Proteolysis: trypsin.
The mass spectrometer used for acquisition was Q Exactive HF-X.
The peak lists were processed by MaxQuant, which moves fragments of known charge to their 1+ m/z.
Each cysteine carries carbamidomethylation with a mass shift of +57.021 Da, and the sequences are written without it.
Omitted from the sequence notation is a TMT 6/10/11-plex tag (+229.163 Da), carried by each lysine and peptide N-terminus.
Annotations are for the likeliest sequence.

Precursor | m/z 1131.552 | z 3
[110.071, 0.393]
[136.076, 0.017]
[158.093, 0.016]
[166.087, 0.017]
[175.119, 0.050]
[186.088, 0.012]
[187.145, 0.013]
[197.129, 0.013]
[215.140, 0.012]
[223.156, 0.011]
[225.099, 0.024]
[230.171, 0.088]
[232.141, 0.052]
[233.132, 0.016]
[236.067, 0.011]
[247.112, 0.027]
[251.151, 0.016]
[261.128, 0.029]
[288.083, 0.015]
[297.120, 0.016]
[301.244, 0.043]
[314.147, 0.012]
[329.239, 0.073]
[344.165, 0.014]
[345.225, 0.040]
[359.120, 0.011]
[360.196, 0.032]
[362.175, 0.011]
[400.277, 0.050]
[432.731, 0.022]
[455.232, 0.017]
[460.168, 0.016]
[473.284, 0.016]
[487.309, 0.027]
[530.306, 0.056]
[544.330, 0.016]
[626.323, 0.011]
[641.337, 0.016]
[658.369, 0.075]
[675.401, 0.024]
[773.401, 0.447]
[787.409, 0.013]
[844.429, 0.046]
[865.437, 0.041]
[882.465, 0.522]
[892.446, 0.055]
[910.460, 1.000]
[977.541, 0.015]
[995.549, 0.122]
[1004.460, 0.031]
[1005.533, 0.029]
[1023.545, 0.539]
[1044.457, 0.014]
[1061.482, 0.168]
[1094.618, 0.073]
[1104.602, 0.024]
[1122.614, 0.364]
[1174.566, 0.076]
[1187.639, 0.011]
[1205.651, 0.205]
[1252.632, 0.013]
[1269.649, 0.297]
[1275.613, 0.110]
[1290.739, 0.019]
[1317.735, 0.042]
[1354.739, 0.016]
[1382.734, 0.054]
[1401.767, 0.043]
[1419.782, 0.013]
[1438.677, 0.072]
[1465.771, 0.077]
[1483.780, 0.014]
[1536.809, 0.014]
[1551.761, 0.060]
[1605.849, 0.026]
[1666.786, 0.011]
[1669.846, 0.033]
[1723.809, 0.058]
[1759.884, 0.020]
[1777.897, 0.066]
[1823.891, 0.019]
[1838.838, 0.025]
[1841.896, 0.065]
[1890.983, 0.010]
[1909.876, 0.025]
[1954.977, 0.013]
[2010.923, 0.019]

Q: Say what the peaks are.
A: 910.46 = b(7), 1023.55 = b(8), 882.47 = a(7), 773.40 = b(6), 110.07 = Imm-H, 1122.61 = b(9), 1269.65 = b(10), 1205.65 = b(10)-CH4SO, 1061.48 = y(10), 995.55 = a(8), 1275.61 = y(12), 230.17 = intact tag, 1465.77 = b(12)-H2O, 1174.57 = y(11), 658.37 = b(5), 329.24 = b(1), 1094.62 = a(9), 1438.68 = y(13), 1777.90 = b(16)-CH4SO, 1841.90 = b(16), 1551.76 = y(14), 1723.81 = y(16), 530.31 = y(5), 892.45 = b(7)-H2O, 1382.73 = b(11), 232.14 = y(2), 400.28 = b(2), 175.12 = y(1), 844.43 = y(8), 301.24 = a(1), 345.23 = y(3), 1669.85 = b(14), 360.20 = internal LVM[+15.9949], 1004.46 = y(9), 1005.53 = b(8)-H2O, 261.13 = internal M[+15.9949]L, 487.31 = b(3), 247.11 = internal VM[+15.9949], 1605.85 = b(14)-CH4SO, 1909.88 = y(18), 1838.84 = y(17), 1104.60 = b(9)-H2O, 1823.89 = b(16)-H2O, 2010.92 = y(19), 136.08 = Imm-Y, 544.33 = b(4), 251.15 = internal HL, 233.13 = internal M[+15.9949]L-CO, 1354.74 = a(11), 158.09 = y(1)-NH3, 473.28 = y(4), 288.08 = internal DGD, 1483.78 = b(12), 344.17 = internal M[+15.9949]LT-H2O, 1536.81 = b(13)-H2O, 1044.46 = y(10)-NH3, 1419.78 = b(12)-CH4SO, 187.15 = internal LT-CO, 1252.63 = b(10)-NH3, 787.41 = y(7), 197.13 = internal LT-H2O, 1954.98 = b(17), 186.09 = internal QG, 215.14 = internal LT, 314.15 = internal QGQ, 359.12 = internal ADGD, 1666.79 = y(15), 626.32 = b(10)-H2O++, 362.18 = internal M[+15.9949]LT, 223.16 = internal HL-CO, 1890.98 = b(17)-CH4SO

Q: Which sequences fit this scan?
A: VASGNDHLVM[+15.9949]LTADGDLYTLGCGEQGQLGR [confident]

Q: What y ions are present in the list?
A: y1, y2, y3, y4, y5, y7, y8, y9, y10, y11, y12, y13, y14, y15, y16, y17, y18 and y19.

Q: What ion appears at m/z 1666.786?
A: The annotation at m/z 1666.786 is y(15), which stands for the last 15 residues (DLYTLGCGEQGQLGR), charge 1+.

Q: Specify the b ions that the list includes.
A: b1, b2, b3, b4, b5, b6, b7, b8, b9, b10, b11, b12, b14, b16 and b17.

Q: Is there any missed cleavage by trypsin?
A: Missed cleavages: none.